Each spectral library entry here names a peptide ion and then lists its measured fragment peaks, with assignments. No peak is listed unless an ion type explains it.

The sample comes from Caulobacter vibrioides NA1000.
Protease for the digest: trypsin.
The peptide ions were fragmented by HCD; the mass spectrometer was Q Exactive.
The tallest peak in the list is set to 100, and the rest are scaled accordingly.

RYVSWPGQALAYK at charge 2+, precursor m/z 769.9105
129.102, 80 [y1-H2O] | 130.086, 39 [y1-NH3] | 136.075, 86 [Imm-Y] | 147.112, 70 [y1] |
159.091, 8 [Imm-W] | 187.107, 9 [int VS] | 283.140, 29 [int PGQ] | 292.165, 11 [y2-H2O] |
310.176, 100 [y2] | 354.177, 11 [int PGQA] | 381.212, 64 [y3] | 419.238, 10 [b3] |
487.745, 27 [b8 2+] | 494.297, 21 [y4] | 506.272, 10 [b4] | 514.756, 8 [b9-NH3 2+] |
523.264, 79 [b9 2+] | 579.805, 16 [b10 2+] | 615.328, 11 [b11 2+] | 664.356, 18 [a5] |
692.351, 81 [b5] | 760.904, 11 [parent-H2O 2+] | 761.398, 37 [parent-NH3 2+] | 789.410, 9 [b6] |
846.421, 14 [b7] | 847.464, 39 [y8] | 974.486, 29 [b8] | 1045.519, 58 [b9] |
1130.610, 25 [a10] | 1158.608, 41 [b10] | 1201.651, 28 [a11] | 1229.643, 84 [b11] |
1364.712, 12 [a12] | 1392.706, 32 [b12]
Estimated confidence: secure, 99%

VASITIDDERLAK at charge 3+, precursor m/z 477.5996
102.055, 13 [Imm-E] | 129.102, 64 [y1-H2O] | 130.086, 27 [y1-NH3] | 143.118, 100 [a2] |
147.113, 38 [y1] | 171.113, 61 [b2] | 201.123, 38 [y2-NH3] | 218.149, 12 [y2] |
240.134, 11 [b3-H2O] | 258.146, 12 [b3] | 284.160, 9 [int SIT-H2O] | 302.169, 12 [int SIT] |
373.209, 15 [int ASIT] | 480.260, 10 [y8 2+] | 530.785, 45 [y9 2+] | 587.326, 11 [y10 2+] |
616.377, 18 [y5] | 630.840, 26 [y11 2+] | 666.363, 15 [y12 2+] | 731.408, 16 [y6] |
846.429, 44 [y7] | 959.518, 20 [y8] | 1060.567, 26 [y9]
Estimated confidence: secure, 99%